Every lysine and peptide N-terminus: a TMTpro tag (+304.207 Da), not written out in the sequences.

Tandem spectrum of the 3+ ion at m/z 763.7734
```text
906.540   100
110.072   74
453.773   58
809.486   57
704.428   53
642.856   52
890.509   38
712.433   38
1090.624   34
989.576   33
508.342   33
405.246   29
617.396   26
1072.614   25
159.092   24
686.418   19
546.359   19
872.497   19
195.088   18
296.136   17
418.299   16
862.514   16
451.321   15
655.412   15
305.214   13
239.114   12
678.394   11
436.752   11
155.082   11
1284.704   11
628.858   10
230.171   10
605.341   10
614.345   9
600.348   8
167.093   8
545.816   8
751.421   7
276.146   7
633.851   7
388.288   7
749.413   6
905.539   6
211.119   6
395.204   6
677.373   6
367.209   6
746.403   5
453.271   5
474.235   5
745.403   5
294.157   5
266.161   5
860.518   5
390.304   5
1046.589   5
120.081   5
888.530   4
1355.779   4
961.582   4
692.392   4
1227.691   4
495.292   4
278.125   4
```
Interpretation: LQASWVTHGVPPGFGK
Confidence: 0.99
Mods: only the fixed ones; Chemical formula: C95[13C]14H167N23[15N]4O26; Share of listed intensity explained: 87%; Bond coverage: 15 of 15; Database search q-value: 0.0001; Source protein: Dimethylglycine dehydrogenase, mitochondrial (Dmgdh, Q9DBT9); Location: 313-328; Measured neutral mass: 2288.298 Da
Matched peaks:
ion	m/z
H immonium	110.072
F immonium	120.081
int. PG	155.082
W immonium	159.092
int. HG-CO	167.093
int. HG	195.088
int. TH-CO	211.119
int. TH	239.114
int. THG-H2O	278.125
int. HGV	294.157
int. THG	296.136
cleaved tag	305.214
a1	390.304
int. VTHG	395.204
y5²⁺	405.246
b1	418.299
y1	451.321
y6²⁺	453.773
int. SWVT	474.235
y2	508.342
b2	546.359
y9²⁺	600.348
b8-H2O²⁺	605.341
b8²⁺	614.345
b3	617.396
b9-H2O²⁺	633.851
b9²⁺	642.856
y3	655.412
b4-H2O	686.418
b10²⁺	692.392
b4	704.428
y4	712.433
y5	809.486
a5	862.514
b5-H2O	872.497
b5	890.509
y6	906.540
a6	961.582
b6	989.576
b7-H2O	1072.614
b7	1090.624
b8	1227.691
b9	1284.704

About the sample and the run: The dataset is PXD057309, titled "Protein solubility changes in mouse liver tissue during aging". The material is from Mus musculus. The study examines how protein solubility changes in mouse liver with age, profiling soluble and insoluble (insolubilome) protein fractions. Liver tissue fractions from mice of different ages were TMT 18-plex labelled, pooled and fractionated, so each run holds all conditions. Sample details: run type: fraction series; material: liver; fraction: 15. The protein sample was treated with trypsin for digestion. The fragmentation method was HCD, and the measurements were made on Orbitrap Exploris 480.